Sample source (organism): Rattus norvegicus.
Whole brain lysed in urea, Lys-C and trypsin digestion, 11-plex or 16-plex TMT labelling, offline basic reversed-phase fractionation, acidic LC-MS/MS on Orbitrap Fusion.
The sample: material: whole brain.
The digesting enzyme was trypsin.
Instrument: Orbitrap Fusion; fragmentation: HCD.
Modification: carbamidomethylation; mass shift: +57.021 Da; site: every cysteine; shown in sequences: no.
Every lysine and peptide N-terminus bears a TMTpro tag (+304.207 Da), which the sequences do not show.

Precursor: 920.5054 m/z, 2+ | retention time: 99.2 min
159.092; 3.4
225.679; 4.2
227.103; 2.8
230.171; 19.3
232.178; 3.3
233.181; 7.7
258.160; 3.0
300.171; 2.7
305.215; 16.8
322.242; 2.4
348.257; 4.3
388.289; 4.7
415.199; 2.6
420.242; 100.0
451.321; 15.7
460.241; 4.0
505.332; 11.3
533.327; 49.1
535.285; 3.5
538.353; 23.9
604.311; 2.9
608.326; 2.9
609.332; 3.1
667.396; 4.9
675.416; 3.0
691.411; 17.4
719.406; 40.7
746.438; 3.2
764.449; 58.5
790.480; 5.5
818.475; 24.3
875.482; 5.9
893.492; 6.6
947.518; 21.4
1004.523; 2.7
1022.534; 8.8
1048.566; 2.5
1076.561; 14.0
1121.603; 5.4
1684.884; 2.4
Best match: DIWVEEPESK
Certainty: secure
Could also be: nothing close
Chemical formula: C71[13C]14H132N14[15N]4O26 | Theoretical neutral mass: 1838.9911 Da | Mass error: +2.8 ppm | Intensity explained: 86% | Bonds covered: 9 of 9 | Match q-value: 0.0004
What each peak is:
- 420.24: b1
- 764.45: y4
- 533.33: b2
- 719.41: b3
- 818.48: b4
- 538.35: y2
- 947.52: b5
- 691.41: a3
- 305.22: intact tag
- 451.32: y1
- 1076.56: b6
- 505.33: a2
- 1022.53: y6
- 893.49: y5
- 875.48: y5-H2O
- 790.48: a4
- 1121.60: y7
- 667.40: y3
- 159.09: immonium W
- 746.44: y4-H2O
- 227.10: internal EP
- 300.17: internal IW
- 1004.52: y6-H2O
- 415.20: internal WVE
- 1048.57: a6